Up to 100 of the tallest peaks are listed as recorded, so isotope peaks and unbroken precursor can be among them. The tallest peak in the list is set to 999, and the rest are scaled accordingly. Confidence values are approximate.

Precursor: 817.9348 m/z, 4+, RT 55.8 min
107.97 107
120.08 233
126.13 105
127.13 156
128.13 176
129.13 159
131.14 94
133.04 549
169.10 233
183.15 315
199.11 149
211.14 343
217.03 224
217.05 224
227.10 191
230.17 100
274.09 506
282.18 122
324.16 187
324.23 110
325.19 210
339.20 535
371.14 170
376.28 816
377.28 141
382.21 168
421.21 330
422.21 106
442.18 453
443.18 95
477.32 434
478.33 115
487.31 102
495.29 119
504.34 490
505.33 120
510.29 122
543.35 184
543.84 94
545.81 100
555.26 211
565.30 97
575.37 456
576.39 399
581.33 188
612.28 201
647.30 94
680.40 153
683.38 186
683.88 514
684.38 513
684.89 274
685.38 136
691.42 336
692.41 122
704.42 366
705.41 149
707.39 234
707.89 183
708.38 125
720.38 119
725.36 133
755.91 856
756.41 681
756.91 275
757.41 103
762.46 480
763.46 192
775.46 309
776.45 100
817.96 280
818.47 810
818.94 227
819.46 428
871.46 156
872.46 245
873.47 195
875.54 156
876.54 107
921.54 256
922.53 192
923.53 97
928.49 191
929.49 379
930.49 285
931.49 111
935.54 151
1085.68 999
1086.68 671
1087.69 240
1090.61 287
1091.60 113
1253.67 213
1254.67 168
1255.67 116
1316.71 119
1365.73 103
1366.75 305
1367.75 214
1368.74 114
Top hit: [Acetyl]-AC[Carbamidomethyl]PALGLEVLQPLQPEPPPEPAFAEAQK[TMT6plex]
Match confidence: 99%
PTMs: acetylation on the N-terminus, carbamidomethylation on C2 and a TMT 6/10/11-plex tag on K28
Molecular formula: C146[13C]4H235N34[15N]O44S
Calculated mass: 3267.7052 Da
Precursor error: +1.5 ppm
Explained intensity: 43%
Bonds covered: 16 of 27
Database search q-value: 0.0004
Protein's organism: Rattus norvegicus
Precursor neutral mass: 3267.710 Da
Order not fixed by the main ion series: A1-C2, E8-E16, P19-E20, P21-A22
Marked peaks:
755.91,y12++
376.28,y1
756.41,y12++ M+1
133.04,imm C(cam)
339.20,int. LQP
274.09,b2
504.34,y2
575.37,y3
442.18,b4
704.42,y4
421.21,int. PEPP
775.46,y5
1090.61,y8
756.91,y12++ M+2
707.39,y11++
120.08,imm F
555.26,b5
612.28,b6
922.53,y6
581.33,int. PALGLE
324.16,int. PEP
707.89,y11++ M+1
128.13,reporter
371.14,b3
129.13,reporter
127.13,reporter
377.28,y1 M+1
725.36,b7
282.18,int. PAL
1316.71,y10
422.21,int. PEPP M+1
126.13,reporter
757.41,y12++ M+3
487.31,y2-NH3
230.17,tag ion
545.81,y8++
565.30,int. PLQPE
923.53,y6 M+1
443.18,b4 M+1
647.30,int. PEPPPE
131.14,reporter

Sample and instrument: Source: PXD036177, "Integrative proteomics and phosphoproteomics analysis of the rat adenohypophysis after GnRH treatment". The material is from Rattus norvegicus. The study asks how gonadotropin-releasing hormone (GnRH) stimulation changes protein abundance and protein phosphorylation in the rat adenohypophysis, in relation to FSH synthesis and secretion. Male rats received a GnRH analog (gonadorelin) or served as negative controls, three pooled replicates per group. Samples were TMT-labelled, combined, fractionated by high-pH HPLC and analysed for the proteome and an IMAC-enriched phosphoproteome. Conditions of this sample: material: adenohypophysis; multiplexed conditions: negative control and GnRH (gonadorelin) treated. Digest: trypsin. Instrument and fragmentation method: Q Exactive HF, HCD.